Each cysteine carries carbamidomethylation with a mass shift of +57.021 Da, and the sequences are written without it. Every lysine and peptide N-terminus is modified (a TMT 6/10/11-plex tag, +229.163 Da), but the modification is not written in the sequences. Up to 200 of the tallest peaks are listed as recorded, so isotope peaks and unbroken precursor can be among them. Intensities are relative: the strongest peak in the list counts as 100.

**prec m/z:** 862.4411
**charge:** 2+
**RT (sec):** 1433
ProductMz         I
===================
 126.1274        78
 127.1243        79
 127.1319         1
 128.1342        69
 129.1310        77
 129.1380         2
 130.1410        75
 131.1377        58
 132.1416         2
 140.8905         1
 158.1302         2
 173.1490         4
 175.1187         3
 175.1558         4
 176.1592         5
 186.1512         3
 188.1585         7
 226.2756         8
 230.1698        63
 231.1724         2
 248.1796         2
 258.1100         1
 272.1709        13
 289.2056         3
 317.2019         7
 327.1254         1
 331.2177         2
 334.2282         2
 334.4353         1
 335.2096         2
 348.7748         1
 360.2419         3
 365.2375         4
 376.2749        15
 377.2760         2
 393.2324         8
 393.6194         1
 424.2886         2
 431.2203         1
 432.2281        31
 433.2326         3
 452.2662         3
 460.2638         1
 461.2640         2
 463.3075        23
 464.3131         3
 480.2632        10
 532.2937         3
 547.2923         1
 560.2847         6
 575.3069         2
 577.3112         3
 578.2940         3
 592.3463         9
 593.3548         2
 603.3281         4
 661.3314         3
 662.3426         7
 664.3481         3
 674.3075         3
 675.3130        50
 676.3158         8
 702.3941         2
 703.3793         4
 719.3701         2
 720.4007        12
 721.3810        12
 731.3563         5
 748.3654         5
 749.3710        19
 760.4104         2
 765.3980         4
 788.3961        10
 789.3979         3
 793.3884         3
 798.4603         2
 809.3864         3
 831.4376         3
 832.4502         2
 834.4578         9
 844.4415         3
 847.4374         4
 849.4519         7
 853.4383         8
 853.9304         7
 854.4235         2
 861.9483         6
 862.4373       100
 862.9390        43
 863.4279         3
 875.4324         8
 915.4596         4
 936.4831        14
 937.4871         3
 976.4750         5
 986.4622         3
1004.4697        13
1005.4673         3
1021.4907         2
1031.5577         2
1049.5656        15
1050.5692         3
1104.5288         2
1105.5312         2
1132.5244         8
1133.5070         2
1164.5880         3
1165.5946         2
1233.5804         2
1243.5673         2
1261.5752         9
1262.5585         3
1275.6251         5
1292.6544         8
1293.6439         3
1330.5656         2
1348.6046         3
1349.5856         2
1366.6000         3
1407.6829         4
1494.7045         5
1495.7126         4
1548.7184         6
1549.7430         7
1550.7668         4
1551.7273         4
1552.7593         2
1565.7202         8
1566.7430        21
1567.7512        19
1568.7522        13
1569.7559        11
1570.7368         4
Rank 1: SDQDLSEQESK, probability 0.99
Modifications: only the fixed ones | Elemental formula: C65[13C]8H120N16[15N]2O29 | Error: -0.1 ppm | Share of listed intensity explained: 74% | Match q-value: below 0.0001 | Stretches of unproven order: none
Assignments:
126.1274	reporter
127.1243	reporter
127.1319	reporter
128.1342	reporter
129.1310	reporter
129.1380	reporter
130.1410	reporter
131.1377	reporter
132.1416	reporter iso1
230.1698	tag ion
231.1724	tag ion iso1
258.1100	int(EQ)
289.2056	a1
317.2019	b1
376.2749	y1
377.2760	y1 iso1
432.2281	b2
433.2326	b2 iso1
463.3075	y2
464.3131	y2 iso1
532.2937	a3
560.2847	b3
592.3463	y3
593.3548	y3 iso1
675.3130	b4
676.3158	b4 iso1
702.3941	y4-H2O
703.3793	y4-NH3
720.4007	y4
788.3961	b5
789.3979	b5 iso1
831.4376	y5-H2O
847.4374	a6
849.4519	y5
853.4383	p-H2O^2+
862.4373	p^2+
862.9390	p^2+ iso1
875.4324	b6
936.4831	y6
937.4871	y6 iso1
976.4750	a7
986.4622	b7-H2O
1004.4697	b7
1005.4673	b7 iso1
1031.5577	y7-H2O
1049.5656	y7
1050.5692	y7 iso1
1104.5288	a8
1105.5312	a8 iso1
1132.5244	b8
1164.5880	y8
1165.5946	y8 iso1
1233.5804	a9
1243.5673	b9-H2O
1261.5752	b9
1275.6251	y9-NH3
1292.6544	y9
1348.6046	b10
1407.6829	y10

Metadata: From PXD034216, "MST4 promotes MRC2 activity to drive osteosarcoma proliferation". The sample originates from Homo sapiens. Sample conditions: strain: SaOS-2; material: osteosarcoma cells; tmt mix: MST4 overexpression and empty vector control, three replicates each. The peptides come from proteins digested with trypsin. Instrument and fragmentation method: Orbitrap Fusion, HCD.